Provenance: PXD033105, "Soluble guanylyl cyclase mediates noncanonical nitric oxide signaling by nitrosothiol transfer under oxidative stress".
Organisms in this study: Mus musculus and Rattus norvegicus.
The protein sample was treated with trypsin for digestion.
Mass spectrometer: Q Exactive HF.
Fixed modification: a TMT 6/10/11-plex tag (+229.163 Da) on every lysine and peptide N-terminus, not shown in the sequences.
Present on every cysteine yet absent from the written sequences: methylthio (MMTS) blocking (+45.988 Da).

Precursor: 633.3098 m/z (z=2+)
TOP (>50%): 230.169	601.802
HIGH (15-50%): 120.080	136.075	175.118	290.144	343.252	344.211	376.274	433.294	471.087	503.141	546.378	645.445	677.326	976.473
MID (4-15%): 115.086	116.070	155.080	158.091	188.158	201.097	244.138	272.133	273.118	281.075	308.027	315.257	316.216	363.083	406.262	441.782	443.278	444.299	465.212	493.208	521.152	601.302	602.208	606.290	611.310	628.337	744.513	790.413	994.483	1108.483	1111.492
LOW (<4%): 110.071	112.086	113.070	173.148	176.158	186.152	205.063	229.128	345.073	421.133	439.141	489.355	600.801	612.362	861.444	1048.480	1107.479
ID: NCLALADDR, high
PTMs: only the fixed ones
Molecular formula: C48[13C]4H89N14[15N]O17S2
Matched intensity: 37%
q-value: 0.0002
Fragment assignments: 175.12 [y1], 290.14 [y2], 344.21 [b1], 493.21 [b2], 606.29 [b3], 677.33 [b4], 790.41 [b5], 861.44 [b6], 976.47 [b7], 158.09 [y1-NH3], 272.13 [y2-H2O], 273.12 [y2-NH3], 316.22 [a1], 465.21 [a2], 112.09 [imm R-NH3], 230.17 [whole tag]